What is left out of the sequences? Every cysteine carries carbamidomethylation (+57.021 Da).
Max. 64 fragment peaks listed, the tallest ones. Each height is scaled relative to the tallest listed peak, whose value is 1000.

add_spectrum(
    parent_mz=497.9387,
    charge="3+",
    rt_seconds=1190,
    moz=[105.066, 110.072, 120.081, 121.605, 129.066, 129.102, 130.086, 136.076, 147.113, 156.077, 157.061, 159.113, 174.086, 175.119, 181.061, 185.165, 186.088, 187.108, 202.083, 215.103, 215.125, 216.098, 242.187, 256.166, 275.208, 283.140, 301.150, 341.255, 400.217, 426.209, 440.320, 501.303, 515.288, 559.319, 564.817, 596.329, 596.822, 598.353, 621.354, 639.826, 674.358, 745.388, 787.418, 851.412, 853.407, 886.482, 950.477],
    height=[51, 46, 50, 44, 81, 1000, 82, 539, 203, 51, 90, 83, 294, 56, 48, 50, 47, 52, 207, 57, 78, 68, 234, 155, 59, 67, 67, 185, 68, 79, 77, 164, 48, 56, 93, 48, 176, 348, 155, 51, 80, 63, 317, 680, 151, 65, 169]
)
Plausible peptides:
1. NSVIKVPMM[+15.9949]NSKK (prob. 55%)
2. NSVIKVPM[+15.9949]MNSKK (prob. 45%)
Positional isomers that this scan does not fully resolve.
Organism: Homo sapiens | Precursor neutral mass: 1490.794 Da
Fragment assignments under the best match: 129.102: y1-18; 851.412: y7; 787.418: y7-64; 174.086: a2; 202.083: b2; 147.113: y1; 341.255: int VIK; 950.477: y8; 130.086: y1-17; 426.209: y7(2+); 440.320: int VIKV; 301.150: b3; 283.140: b3-18; 886.482: y8-64; 275.208: y2; 559.319: y5-64; 596.329: y10(2+)

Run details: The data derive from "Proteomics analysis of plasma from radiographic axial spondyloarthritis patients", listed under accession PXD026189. The sample is from Homo sapiens. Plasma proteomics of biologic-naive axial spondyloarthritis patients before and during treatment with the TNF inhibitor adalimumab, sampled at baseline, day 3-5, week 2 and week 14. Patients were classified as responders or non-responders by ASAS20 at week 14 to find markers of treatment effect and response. Sample details: material: depleted plasma; treatment: adalimumab; clinical group: axial spondyloarthritis, responder. The protein sample was treated with trypsin for digestion. Spectra from Q Exactive HF.